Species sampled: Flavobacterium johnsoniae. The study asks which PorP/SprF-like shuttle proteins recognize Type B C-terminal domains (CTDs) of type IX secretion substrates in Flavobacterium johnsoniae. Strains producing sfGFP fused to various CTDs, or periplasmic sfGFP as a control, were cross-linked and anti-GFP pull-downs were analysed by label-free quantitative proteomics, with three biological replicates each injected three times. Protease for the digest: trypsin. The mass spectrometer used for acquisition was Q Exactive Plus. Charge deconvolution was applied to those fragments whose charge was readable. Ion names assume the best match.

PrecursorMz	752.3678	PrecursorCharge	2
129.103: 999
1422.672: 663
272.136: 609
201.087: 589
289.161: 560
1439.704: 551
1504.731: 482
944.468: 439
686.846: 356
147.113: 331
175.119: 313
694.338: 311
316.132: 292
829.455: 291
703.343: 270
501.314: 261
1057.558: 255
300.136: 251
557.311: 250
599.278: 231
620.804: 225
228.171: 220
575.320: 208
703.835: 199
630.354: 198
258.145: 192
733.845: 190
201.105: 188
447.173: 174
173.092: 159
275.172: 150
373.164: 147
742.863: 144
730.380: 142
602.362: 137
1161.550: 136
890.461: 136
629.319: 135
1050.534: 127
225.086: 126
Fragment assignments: y1 +K at 147.113, y2 +Q at 275.172, y5 +NQL at 630.354, y7 +AQ at 829.455, y8 +D at 944.468, y9 +L at 1057.558, y12++ +PAM(ox) at 686.846, b3 +MPA at 300.136, b4 +M(ox) at 447.173, y1-H2O at 129.103, y2-NH3 at 258.145, y11-H2O++ at 629.319, a2 at 201.105, int(PAM(ox)) at 316.132
Peptide call: MPAM(ox)LDAQNQLQK
Match probability: 0.98
Modified residues: oxidation on M4; Elemental formula: C62H106N18O21S2; Precursor mass error: -0.7 ppm; Share of listed intensity explained: 37%; Cleavages seen: 8 of 12; Observed mass: 1502.721 Da; Residues the ladder does not order: P2-A3, A7-Q8, N9-L11